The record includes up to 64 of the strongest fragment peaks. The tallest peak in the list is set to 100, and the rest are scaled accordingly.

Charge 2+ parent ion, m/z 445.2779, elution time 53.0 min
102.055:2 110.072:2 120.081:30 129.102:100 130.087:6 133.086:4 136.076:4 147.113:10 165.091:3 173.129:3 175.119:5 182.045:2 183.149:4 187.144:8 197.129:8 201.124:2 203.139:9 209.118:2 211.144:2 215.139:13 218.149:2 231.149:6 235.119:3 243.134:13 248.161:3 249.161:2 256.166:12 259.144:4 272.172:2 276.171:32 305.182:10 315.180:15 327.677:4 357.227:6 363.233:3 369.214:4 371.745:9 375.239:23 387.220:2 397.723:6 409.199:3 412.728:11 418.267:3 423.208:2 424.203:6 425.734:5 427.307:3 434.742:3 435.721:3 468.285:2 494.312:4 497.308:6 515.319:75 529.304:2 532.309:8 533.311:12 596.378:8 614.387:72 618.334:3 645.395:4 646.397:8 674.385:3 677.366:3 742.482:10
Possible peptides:
1. FKVPLGTK, probability 99%
Protein: RB1-inducible coiled-coil protein 1 (RB1CC1, Q8TDY2)
Residues: 1574-1581
Organism: Homo sapiens
Measured neutral mass: 888.541 Da
Residues the ladder does not order: none
Annotation: 120.08 [immonium F], 129.10 [y1-H2O], 130.09 [y1-NH3], 147.11 [y1], 183.15 [PL-CO internal], 197.13 [VP internal], 201.12 [y4-NH3++], 211.14 [PL internal], 248.16 [y2], 249.16 [y5-H2O++], 259.14 [b2-NH3], 276.17 [b2], 305.18 [y3], 357.23 [b3-H2O], 363.23 [y7-NH3++], 369.21 [PLGT internal], 371.75 [y7++], 375.24 [b3], 418.27 [y4], 497.31 [y5-H2O], 515.32 [y5], 596.38 [y6-H2O], 614.39 [y6], 742.48 [y7]

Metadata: The sample derives from Homo sapiens. Recorded for this sample: material: cultured breast cancer cells. The digesting enzyme was trypsin. Note that fragmentation was by HCD.